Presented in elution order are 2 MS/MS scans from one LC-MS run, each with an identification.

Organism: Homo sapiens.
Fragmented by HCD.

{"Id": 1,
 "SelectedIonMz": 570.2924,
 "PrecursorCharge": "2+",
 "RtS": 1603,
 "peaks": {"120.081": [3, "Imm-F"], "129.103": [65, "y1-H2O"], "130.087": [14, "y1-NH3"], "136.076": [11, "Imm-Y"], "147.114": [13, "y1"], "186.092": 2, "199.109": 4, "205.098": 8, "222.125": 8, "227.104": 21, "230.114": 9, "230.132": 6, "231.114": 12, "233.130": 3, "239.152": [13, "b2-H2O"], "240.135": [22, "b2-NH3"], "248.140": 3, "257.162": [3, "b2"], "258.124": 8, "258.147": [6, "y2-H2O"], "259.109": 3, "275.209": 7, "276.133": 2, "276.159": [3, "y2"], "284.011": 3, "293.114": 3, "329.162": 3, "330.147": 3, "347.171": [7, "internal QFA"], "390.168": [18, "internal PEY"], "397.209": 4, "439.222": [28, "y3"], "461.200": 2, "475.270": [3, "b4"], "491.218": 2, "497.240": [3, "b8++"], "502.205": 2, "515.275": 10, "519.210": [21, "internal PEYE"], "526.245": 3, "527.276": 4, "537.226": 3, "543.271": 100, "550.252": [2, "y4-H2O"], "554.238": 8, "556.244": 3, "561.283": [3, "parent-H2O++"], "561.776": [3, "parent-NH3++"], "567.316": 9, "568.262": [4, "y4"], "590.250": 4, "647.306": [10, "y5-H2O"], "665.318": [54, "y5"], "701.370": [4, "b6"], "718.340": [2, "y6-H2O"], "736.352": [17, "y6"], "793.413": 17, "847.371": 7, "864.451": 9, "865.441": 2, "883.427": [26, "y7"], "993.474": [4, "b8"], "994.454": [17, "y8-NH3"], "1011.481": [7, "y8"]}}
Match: KQFAPEYEK (0.99)
Calculated monoisotopic mass: 1138.5659 Da | Explained intensity: 56% | Observed mass: 1138.570 Da

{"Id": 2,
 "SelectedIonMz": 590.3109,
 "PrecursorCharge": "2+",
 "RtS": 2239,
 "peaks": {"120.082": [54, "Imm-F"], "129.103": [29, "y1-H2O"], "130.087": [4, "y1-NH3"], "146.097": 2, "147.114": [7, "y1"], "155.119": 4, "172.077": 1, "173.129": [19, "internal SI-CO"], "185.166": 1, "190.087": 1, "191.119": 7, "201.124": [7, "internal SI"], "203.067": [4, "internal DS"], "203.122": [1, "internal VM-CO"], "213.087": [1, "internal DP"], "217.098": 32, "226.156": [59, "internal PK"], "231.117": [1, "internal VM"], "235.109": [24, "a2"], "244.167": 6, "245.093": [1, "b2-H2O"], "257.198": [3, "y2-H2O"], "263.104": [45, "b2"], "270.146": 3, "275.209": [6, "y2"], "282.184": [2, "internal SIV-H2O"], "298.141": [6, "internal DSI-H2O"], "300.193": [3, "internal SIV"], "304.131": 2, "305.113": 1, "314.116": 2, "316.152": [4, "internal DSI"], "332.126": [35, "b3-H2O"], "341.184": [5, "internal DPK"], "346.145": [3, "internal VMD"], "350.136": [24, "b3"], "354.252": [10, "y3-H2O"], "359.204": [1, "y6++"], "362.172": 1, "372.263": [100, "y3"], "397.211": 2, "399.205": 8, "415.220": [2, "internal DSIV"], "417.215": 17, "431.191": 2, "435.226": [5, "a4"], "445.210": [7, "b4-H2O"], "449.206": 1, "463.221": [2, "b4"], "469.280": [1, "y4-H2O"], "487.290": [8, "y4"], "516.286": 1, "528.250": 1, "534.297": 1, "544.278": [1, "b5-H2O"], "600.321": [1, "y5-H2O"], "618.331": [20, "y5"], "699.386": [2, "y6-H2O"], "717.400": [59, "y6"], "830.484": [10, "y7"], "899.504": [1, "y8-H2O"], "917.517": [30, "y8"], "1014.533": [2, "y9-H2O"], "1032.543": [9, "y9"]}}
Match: FDSIVMDPKK (0.99)
Calculated monoisotopic mass: 1178.6005 Da | Explained intensity: 86% | Observed mass: 1178.607 Da